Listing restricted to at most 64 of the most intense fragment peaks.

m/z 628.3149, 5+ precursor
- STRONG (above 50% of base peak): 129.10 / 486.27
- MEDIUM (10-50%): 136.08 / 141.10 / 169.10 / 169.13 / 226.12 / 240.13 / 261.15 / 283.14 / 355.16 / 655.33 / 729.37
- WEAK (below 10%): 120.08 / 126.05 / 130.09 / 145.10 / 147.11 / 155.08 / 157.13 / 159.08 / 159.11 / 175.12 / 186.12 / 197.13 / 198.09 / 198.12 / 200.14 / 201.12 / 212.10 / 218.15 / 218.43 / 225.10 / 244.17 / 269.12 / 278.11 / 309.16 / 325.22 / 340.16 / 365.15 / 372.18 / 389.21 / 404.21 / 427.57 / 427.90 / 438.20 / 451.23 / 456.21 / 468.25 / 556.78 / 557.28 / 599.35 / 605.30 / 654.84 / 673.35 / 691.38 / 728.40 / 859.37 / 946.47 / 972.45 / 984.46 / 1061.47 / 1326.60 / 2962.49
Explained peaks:
y1 +K 147.11
y3 +GG 261.15
y4 +Q 389.21
y5 +P 486.27
y6 +I 599.35
y7 +E 728.40
y9 +SM 946.47
y14^2 729.37
y1-H2O 129.10
y1-NH3 130.09
y2-H2O 186.12
y4-NH3 372.18
b2-H2O 198.09
b4-NH3 456.21
b9-H2O 984.46
b10-H2O^2 556.78
b10-NH3^2 557.28
b11-H2O^2 605.30
b12-H2O^2 654.84
b12-NH3^2 655.33
internal PAA 240.13
internal PNG 269.12
internal PQG 283.14
internal PQGG 340.16
internal PAAD 355.16
Ranked matches:
#1 QSKEQAKSDKPVPAADPNGKDSMEIPQGGK (high)
Precursor error: -2.5 ppm
Matched intensity: 61%
From protein: Probable RNA-binding protein sce3 (ALT_3464, A0AAN4T9I1)
Neutral mass: 3136.538 Da

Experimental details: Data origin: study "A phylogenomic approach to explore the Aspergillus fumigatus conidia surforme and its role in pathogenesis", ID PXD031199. Recorded for this sample: material: conidial surface peptides (trypsin shaving); medium: potato dextrose agar. Protease: trypsin. Mass spectrometer used: Q Exactive HF.